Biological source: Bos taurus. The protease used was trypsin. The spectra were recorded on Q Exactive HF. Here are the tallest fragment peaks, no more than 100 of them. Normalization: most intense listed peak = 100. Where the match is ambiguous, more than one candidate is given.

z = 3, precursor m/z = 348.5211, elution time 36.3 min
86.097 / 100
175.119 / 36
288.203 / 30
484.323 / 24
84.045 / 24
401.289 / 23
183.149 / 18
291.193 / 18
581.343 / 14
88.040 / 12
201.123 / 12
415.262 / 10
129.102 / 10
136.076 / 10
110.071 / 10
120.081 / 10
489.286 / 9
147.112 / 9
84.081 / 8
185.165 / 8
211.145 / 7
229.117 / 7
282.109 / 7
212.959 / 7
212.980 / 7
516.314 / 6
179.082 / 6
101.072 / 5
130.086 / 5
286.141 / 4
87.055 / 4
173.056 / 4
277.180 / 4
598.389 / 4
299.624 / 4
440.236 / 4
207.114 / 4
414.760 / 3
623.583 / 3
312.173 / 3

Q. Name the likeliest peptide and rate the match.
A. LDGNQDLIR (0.99)

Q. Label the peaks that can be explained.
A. 86.097 is imm L/I; 175.119 is y1+; 288.203 is y2+; 84.045 is imm Q-NH3; 401.289 is y3+; 88.040 is imm D; 201.123 is a2+; 229.117 is b2+; 516.314 is y4+; 101.072 is imm Q; 286.141 is b3+; 87.055 is imm N; 173.056 is internal DG

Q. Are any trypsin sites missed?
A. It has none.

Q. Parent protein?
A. Isocitrate dehydrogenase [NADP], mitochondrial (IDH2, Q04467), residues 385 to 393.